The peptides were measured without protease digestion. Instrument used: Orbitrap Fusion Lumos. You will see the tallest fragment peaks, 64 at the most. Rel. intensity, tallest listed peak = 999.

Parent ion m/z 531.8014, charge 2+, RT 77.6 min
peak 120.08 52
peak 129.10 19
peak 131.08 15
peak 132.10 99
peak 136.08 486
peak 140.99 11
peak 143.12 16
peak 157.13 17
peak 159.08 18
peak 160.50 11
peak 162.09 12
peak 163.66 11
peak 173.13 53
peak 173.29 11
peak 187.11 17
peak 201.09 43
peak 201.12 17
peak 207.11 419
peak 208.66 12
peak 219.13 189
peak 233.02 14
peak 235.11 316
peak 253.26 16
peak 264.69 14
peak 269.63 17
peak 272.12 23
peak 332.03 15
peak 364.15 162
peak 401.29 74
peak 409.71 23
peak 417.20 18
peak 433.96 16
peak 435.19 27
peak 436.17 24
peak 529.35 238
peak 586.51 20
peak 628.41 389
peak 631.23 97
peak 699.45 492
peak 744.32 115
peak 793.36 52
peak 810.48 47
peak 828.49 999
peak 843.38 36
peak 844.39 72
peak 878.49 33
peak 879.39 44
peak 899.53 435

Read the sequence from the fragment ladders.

The precursor ion (m/z 531.8014, charge 2+) has a neutral mass of 1061.588 Da.

Reading the y ions from the C-terminus, with water plus a proton (19.018) as the start:
y1 132.10: +113.08 = L/I
y3 401.29: +269.19 = possibly L/I + R
y4 529.35: +128.06 = Q
y5 628.41: +99.06 = V
y6 699.45: +71.04 = A
y7 828.49: +129.04 = E
y8 899.53: +71.04 = A
MH+ minus the last y ion: 163.07 = Y

b series, reading in from the N-terminus, initial value a proton (1.007):
b2 235.11: +234.10 = possibly A + Y, or F + S, or H + P
b3 364.15: +129.04 = E
b4 435.19: +71.04 = A

Result: YAEAVQ[gap 269.19]L, incomplete where a mass is shown. Each L may be isoleucine.

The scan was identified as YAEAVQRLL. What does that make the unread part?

RL weighs 269.185, for the gap of 269.19.
Calculated mass 1061.587 Da; observed 1061.588 Da.

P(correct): 0.99
Fragment assignments:
  828.49 y_7
  699.45 y_6
  136.08 Y immonium
  899.53 y_8
  207.11 a_2
  628.41 y_5
  235.11 b_2
  529.35 y_4
  364.15 b_3
  132.10 y_1
  401.29 y_3
  810.48 y_7-H2O
  201.09 int. AE
  435.19 b_4
  272.12 int. AEA
  409.71 b_7++